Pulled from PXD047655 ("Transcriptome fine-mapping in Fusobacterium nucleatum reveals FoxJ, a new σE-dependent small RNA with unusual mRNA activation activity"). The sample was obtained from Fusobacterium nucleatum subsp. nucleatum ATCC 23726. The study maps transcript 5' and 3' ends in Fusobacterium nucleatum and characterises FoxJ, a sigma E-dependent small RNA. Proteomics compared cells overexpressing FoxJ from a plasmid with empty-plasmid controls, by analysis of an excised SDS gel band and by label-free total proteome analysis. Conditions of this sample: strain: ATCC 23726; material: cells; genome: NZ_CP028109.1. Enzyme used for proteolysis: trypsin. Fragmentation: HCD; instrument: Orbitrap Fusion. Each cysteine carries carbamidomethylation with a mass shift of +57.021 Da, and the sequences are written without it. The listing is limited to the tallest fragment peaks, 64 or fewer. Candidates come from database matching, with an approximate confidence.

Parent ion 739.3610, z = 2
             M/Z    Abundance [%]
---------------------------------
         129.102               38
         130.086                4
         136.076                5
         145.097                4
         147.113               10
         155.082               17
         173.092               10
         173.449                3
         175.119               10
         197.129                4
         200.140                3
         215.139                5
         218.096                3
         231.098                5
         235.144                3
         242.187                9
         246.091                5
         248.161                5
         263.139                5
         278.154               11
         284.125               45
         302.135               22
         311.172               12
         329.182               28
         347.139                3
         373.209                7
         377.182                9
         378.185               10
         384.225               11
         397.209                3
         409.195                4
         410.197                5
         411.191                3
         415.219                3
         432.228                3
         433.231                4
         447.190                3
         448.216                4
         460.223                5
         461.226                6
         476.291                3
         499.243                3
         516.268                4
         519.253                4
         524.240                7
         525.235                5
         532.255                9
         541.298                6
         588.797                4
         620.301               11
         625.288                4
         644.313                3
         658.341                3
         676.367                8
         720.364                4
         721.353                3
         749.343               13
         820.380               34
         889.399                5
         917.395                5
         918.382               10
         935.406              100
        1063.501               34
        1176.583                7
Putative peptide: ATELKN(+0.98)AETASGER - 0.99
Chemical formula: C59H100N18O26 | Error: +1.2 ppm | Share of listed intensity explained: 58% | Bond coverage: 10 of 13 | Protein match: C-type lysozyme inhibitor domain-containing protein (HMPREF0397_2051, D5RFR6) | Taxon: Fusobacterium nucleatum | Neutral mass: 1476.707 Da
Matched peaks:
- 175.119: y1
- 448.216: y4
- 519.253: y5
- 620.301: y6
- 749.343: y7
- 820.380: y8
- 935.406: y9
- 1063.501: y10
- 532.255: y10++
- 1176.583: y11
- 588.797: y11++
- 173.092: b2
- 302.135: b3
- 415.219: b4
- 658.341: b6
- 917.395: y9-H2O
- 918.382: y9-NH3
- 644.313: y12-H2O++
- 155.082: b2-H2O
- 284.125: b3-H2O
- 397.209: b4-H2O
- 145.097: a2
- 231.098: internal TE
- 242.187: internal LK